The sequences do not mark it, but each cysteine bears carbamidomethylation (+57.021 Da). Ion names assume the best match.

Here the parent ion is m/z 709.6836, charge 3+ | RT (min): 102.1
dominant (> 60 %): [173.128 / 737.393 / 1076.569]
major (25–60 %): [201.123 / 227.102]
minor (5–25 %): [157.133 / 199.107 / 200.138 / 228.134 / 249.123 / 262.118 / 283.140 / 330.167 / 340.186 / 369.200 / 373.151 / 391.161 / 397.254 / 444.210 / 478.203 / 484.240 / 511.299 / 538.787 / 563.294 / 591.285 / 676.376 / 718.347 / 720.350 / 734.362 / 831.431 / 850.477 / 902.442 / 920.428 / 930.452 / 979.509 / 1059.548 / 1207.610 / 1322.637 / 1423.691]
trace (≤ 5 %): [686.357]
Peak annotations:
173.128: a2
199.107: int PE-CO
200.138: int NL-CO
201.123: b2
227.102: int PE
228.134: int NL
262.118: int FN
330.167: b3
340.186: int PEI
369.200: y6(2+)
373.151: int EFN-H2O
391.161: int EFN
397.254: y3
444.210: int NLTD
478.203: int PENH
511.299: y4
538.787: y9(2+)
591.285: int PENHL
686.357: b6-H2O
737.393: y6
850.477: y7
920.428: b8
979.509: y8
1059.548: y9-NH3
1076.569: y9
1207.610: y10
1322.637: y11
1423.691: y12
Call: TVEFNLTDMPEIPENHLK
ID confidence: 0.99
Molecular formula: C94H147N23O31S
Precursor error: -3.0 ppm
Explained intensity: 86%
Bonds covered: 11 of 17
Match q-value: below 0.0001
Protein match: Bestrophin-1 (BEST1, O76090)
Protein's organism: Homo sapiens
Order not shown by the fragments: T1-V2, F4-L6, P13-E14, H16-K18

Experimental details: The sample was prepared from Homo sapiens. Sample conditions: material: retinal pigment epithelium, organelle-enriched fraction; clinical group: early AMD (Minnesota Grading System stage 2). Protein cleavage by trypsin. What were the spectra measured on? Orbitrap Fusion Lumos.